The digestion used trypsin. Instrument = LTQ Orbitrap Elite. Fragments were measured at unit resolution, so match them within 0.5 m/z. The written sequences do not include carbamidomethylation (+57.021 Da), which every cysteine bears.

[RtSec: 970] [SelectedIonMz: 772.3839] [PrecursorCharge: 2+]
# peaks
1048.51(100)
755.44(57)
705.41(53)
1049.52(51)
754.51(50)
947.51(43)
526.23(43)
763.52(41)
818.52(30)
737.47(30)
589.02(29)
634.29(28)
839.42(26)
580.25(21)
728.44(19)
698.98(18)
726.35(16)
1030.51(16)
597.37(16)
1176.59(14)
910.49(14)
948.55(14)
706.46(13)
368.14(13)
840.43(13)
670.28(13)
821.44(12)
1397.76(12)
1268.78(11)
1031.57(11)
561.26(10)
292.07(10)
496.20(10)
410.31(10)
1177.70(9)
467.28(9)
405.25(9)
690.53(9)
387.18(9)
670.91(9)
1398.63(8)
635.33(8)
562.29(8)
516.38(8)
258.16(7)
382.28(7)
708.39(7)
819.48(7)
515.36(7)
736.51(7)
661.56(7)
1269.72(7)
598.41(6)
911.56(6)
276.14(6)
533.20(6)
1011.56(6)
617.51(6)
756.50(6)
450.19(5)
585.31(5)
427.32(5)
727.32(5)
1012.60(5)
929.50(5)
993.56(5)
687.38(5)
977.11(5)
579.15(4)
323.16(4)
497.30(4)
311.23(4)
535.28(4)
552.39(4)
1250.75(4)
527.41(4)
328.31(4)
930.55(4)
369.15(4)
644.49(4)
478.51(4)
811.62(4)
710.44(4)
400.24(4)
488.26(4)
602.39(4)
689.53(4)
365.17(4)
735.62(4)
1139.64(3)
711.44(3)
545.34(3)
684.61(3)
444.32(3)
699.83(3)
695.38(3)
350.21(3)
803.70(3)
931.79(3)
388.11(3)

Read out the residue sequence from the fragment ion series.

From precursor m/z 772.3839 and charge 2+, the neutral mass comes to 1542.753 Da.

Reading from the C-terminal end, the y series starts at water plus a proton (19.018):
y2 276.14: +257.12 = maybe A + W, or C(+57.02) + P, or E + K/Q, or R + T; order not shown
y3 405.25: +129.11 = E
y4 533.20: +127.95 = K/Q
y5 634.29: +101.09 = T
y6 705.41: +71.12 = A
y7 818.52: +113.11 = L/I
y8 947.51: +128.99 = E
y9 1048.51: +101.00 = T
y10 1176.59: +128.08 = K/Q
MH+ minus the last y ion: 367.17 = an unassigned stretch

b ladder (N-terminus first), start = proton (1.007):
b ion 368.14: +367.13 = an unassigned stretch
b ion 496.20: +128.06 = K/Q
b ion 597.37: +101.17 = T
b ion 726.35: +128.98 = E
b ion 839.42: +113.07 = L/I
b ion 910.49: +71.07 = A
b ion 1011.56: +101.07 = T
b ion 1139.64: +128.08 = K/Q
b ion 1397.76: +258.12 = perhaps E + E
From the final b ion to the whole peptide (MH+ minus water): 127.99 = K/Q

Joining the ladders at b 1397.76 and y 276.14: 129.13 = E

That gives {367.13}(K/Q)TELAT(K/Q)EE(K/Q); these steps do not settle the rest. L = Leu or Ile.

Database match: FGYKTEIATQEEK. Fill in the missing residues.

The gap of 367.13 is FGY, calculated 367.153.
Its calculated mass is 1542.757 Da, and the precursor gives 1542.753.

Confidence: 0.99
Identified fragments: 258.16 -> y2-H2O; 276.14 -> y2; 350.21 -> b3-H2O; 368.14 -> b3; 369.15 -> b3 isotope; 387.18 -> y3-H2O; 405.25 -> y3; 496.20 -> b4; 497.30 -> b4 isotope; 533.20 -> y4; 580.25 -> b5-NH3; 589.02 -> y10 2+; 597.37 -> b5; 598.41 -> b5 isotope; 634.29 -> y5; 635.33 -> y5 isotope; 670.28 -> y11 2+; 687.38 -> y6-H2O; 698.98 -> y12 2+; 705.41 -> y6; 706.46 -> y6 isotope; 708.39 -> b6-H2O; 726.35 -> b6; 727.32 -> b6 isotope; 763.52 -> precursor-H2O 2+; 818.52 -> y7; 819.48 -> y7 isotope; 821.44 -> b7-H2O; 839.42 -> b7; 840.43 -> b7 isotope; 910.49 -> b8; 911.56 -> b8 isotope; 929.50 -> y8-H2O; 947.51 -> y8; 948.55 -> y8 isotope; 993.56 -> b9-H2O; 1011.56 -> b9; 1030.51 -> y9-H2O; 1031.57 -> y9-H2O isotope; 1048.51 -> y9; 1049.52 -> y9 isotope; 1139.64 -> b10; 1176.59 -> y10; 1177.70 -> y10 isotope; 1397.76 -> b12; 1398.63 -> b12 isotope